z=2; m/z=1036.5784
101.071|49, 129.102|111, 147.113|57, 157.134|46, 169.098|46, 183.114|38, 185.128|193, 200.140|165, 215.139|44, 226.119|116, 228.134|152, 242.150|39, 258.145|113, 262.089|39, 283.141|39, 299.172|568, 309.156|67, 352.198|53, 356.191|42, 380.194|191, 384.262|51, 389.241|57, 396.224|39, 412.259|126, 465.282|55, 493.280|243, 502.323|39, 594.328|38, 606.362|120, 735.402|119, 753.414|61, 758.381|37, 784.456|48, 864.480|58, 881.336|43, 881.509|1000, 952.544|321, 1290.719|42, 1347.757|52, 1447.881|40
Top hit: ALNIQANGPQIAPPNAILEK (99%)
Formula: C92H154N26O28
Calculated mass: 2071.1426 Da
Error: -0.2 ppm
Explained intensity: 88%
Cleavages seen: 10 of 19
From protein: Ceramide synthase 6 (CERS6, Q6ZMG9)
Position in protein: 66-85
Peak annotations: 101.071 [Imm-Q] | 129.102 [y1-H2O] | 147.113 [y1] | 157.134 [a2] | 169.098 [internal AP] | 185.128 [b2] | 200.140 [internal LN-CO] | 226.119 [internal PQ] | 228.134 [internal LN] | 242.150 [internal IQ] | 258.145 [y2-H2O] | 283.141 [internal GPQ] | 299.172 [b3] | 309.156 [internal PPN] | 356.191 [internal NIQ] | 380.194 [internal APPN] | 384.262 [a4] | 389.241 [y3] | 396.224 [internal GPQI] | 412.259 [b4] | 493.280 [internal PPNAI] | 502.323 [y4] | 594.328 [b6-NH3] | 606.362 [internal PPNAIL] | 784.456 [y7] | 864.480 [y8-NH3] | 881.509 [y8] | 952.544 [y9] | 1347.757 [y13]

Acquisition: Origin (species): Homo sapiens. Fragmentation method: HCD.